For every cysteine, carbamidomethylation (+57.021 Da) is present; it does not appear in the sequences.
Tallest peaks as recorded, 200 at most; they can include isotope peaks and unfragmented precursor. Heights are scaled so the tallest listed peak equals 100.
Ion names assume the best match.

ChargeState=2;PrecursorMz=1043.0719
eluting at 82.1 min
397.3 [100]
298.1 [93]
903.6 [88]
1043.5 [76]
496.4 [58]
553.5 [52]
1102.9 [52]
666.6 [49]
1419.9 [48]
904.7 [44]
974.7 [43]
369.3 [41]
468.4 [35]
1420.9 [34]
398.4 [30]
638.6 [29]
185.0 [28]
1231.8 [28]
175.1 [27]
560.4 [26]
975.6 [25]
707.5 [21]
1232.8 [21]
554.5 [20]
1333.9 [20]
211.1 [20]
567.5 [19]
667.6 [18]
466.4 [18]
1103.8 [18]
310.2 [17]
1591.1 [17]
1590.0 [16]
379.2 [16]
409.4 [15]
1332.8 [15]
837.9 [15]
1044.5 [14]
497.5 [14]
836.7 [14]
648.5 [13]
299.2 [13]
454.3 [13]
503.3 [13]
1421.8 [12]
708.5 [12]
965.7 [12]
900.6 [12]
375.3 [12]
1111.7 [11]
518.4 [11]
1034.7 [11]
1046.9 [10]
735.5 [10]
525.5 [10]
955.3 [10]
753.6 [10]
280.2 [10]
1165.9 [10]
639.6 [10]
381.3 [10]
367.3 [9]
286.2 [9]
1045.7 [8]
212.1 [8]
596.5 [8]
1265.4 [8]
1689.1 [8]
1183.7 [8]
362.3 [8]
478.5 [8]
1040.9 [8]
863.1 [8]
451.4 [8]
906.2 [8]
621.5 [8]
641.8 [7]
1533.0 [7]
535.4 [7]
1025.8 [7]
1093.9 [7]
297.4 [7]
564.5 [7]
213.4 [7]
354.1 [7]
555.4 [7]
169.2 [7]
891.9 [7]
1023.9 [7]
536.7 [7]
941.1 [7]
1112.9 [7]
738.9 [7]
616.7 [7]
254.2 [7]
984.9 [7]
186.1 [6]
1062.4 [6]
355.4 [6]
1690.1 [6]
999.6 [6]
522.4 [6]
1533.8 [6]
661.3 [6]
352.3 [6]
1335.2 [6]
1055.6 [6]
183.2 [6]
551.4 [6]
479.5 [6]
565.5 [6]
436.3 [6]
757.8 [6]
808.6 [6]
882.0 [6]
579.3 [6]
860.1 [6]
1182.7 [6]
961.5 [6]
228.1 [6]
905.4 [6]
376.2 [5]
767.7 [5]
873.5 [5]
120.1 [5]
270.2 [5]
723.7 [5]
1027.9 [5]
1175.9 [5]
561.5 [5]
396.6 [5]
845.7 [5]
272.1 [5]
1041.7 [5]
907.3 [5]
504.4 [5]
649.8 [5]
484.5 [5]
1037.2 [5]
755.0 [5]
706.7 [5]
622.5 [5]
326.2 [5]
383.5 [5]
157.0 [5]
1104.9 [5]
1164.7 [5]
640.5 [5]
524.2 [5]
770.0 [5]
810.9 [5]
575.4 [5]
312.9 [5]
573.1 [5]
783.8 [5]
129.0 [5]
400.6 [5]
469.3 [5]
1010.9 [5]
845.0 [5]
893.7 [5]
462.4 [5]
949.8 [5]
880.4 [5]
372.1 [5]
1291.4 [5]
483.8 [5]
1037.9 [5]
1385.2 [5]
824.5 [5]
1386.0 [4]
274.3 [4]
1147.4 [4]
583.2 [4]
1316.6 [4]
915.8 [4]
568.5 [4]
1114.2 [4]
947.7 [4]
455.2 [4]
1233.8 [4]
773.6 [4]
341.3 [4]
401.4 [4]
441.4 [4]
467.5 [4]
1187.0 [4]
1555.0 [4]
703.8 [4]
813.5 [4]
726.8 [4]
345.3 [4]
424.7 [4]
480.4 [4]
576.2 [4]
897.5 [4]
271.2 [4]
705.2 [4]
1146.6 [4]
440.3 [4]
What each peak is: {"175.1": "y1", "274.3": "y2", "375.3": "y3", "503.3": "y4", "560.4": "y5", "707.5": "y6", "903.6": "y8", "974.7": "y9", "1102.9": "y11", "1231.8": "y12", "1332.8": "y13", "1419.9": "y14", "1533.0": "y15", "1590.0": "y16", "1689.1": "y17", "185.0": "b2", "298.1": "b3", "397.3": "b4", "496.4": "b5", "553.5": "b6", "666.6": "b7", "753.6": "b8", "1111.7": "b12", "1182.7": "b13", "280.2": "b3-H2O", "379.2": "b4-H2O", "478.5": "b5-H2O", "535.4": "b6-H2O", "648.5": "b7-H2O", "735.5": "b8-H2O", "836.7": "b9-H2O", "965.7": "b10-H2O", "1164.7": "b13-H2O", "369.3": "a4", "468.4": "a5", "525.5": "a6", "638.6": "a7", "398.4": "b4 M+1", "497.5": "b5 M+1", "504.4": "y4 M+1", "554.5": "b6 M+1", "561.5": "y5 M+1", "667.6": "b7 M+1", "708.5": "y6 M+1", "904.7": "y8 M+1", "975.6": "y9 M+1", "1103.8": "y11 M+1", "1112.9": "b12 M+1", "1232.8": "y12 M+1", "1420.9": "y14 M+1", "1533.8": "y15 M+1", "1591.1": "y16 M+1", "1690.1": "y17 M+1"}
Candidate sequences:
- SPLVVGISTEGAAPVFGQTVR, probability 99%
Modified residues: none; Precursor error: +1.3 ppm; Explained intensity: 56%; Bonds covered: 17 of 20; Observed mass: 2084.129 Da

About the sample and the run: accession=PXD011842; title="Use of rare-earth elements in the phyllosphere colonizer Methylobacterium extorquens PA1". The sample material stems from Methylorubrum extorquens PA1. Sample conditions: strain: PA1; material: bacterial cells. Proteins were proteolysed with trypsin. Acquisition details: instrument Orbitrap Fusion, fragmentation HCD. Fragment m/z values are accurate only to about 0.5.